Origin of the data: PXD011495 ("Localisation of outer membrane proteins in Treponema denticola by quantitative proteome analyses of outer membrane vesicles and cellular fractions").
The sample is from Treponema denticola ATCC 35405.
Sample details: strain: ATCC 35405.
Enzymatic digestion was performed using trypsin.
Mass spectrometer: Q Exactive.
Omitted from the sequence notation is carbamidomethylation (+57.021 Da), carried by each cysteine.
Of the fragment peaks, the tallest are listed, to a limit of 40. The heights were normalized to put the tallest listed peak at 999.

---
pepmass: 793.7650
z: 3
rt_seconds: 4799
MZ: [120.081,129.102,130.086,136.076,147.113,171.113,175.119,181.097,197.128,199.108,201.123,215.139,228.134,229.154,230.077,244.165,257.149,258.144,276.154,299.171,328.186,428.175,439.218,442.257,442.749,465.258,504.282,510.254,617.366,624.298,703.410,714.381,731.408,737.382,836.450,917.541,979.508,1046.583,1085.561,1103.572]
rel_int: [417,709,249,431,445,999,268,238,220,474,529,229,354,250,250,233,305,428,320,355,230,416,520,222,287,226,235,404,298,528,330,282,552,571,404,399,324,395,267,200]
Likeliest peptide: KFDIINPTSSLALE(+14.02)VLNAYEK
Estimated confidence: 90%
Alternatives: -
Modifications: methylation on E14; Cleavages seen: 13 of 20; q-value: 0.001; Protein: HEAT repeat domain-containing protein (TDE_2349, Q73K73); Protein positions: 168-188; Species: Treponema denticola; Neutral mass: 2378.273 Da; Order not fixed by the main ion series: K1-I4, P7-T8, L11-L13
Peak identities: {"internal-PT-CO": 171.113, "y1-H2O+": 129.102, "y6+": 737.382, "b6+": 731.408, "internal-SL": 201.123, "y5+": 624.298, "y3+": 439.218, "internal-PT": 199.108, "y1+": 147.113, "immonium Y": 136.076, "y2-H2O+": 258.144, "immonium F": 120.081, "y7+": 836.450, "y4+": 510.254, "internal-LNA": 299.171, "internal-IN": 228.134, "a6+": 703.410, "y8+": 979.508, "y2+": 276.154, "internal-LE(+14.02)": 257.149, "b5+": 617.366, "b6-NH3+": 714.381, "b10-H2O+": 1085.561, "internal-LE(+14.02)-CO": 229.154, "y1-NH3+": 130.086, "internal-PT-H2O": 181.097, "b4+": 504.282, "internal-ALE(+14.02)": 328.186, "b8++": 465.258, "b10+": 1103.572}